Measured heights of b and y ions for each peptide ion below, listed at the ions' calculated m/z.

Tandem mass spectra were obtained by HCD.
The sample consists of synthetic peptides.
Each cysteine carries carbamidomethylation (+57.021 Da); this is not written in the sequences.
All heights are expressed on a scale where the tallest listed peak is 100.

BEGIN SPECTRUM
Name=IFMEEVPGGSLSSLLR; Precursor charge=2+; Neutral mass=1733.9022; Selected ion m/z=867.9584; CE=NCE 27
'261.160','6.0' b2
'392.200','2.0' b3
'493.785','2.0' y10++
'521.243','3.0' b4
'650.285','7.0' b5
'749.354','7.0' b6
'832.489','2.0' y8
'889.510','3.0' y9
'986.563','100.0' y10
'1085.631','9.0' y11
'1214.674','6.0' y12
'1343.717','5.0' y13
'1474.757','4.0' y14
END SPECTRUM

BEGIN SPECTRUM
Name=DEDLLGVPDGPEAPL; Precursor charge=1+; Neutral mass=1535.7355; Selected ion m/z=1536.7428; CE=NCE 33
'229.155','21.0' y2
'245.077','6.0' b2
'300.192','5.0' y3
'360.104','21.0' b3
'473.188','12.0' b4
'526.287','10.0' y5
'583.309','8.0' y6
'586.272','4.0' b5
'643.293','19.0' b6
'742.362','10.0' b7
'795.388','100.0' y8
'894.457','3.0' y9
END SPECTRUM

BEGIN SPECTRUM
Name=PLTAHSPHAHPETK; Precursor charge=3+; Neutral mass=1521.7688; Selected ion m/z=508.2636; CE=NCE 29
'147.113','18.0' y1
'211.144','38.0' b2
'248.160','56.0' y2
'312.192','6.0' b3
'410.209','6.0' y7++
'456.738','5.0' b9++
'458.735','6.0' y8++
'474.256','61.0' y4
'502.251','47.0' y9++
'525.267','8.0' b10++
'570.781','26.0' y10++
'606.299','17.0' y11++
'611.315','6.0' y5
'638.315','27.0' b12++
'656.823','100.0' y12++
'682.352','17.0' y6
'704.373','21.0' b7
'713.365','55.0' y13++
'916.464','32.0' y8
'1003.496','19.0' y9
END SPECTRUM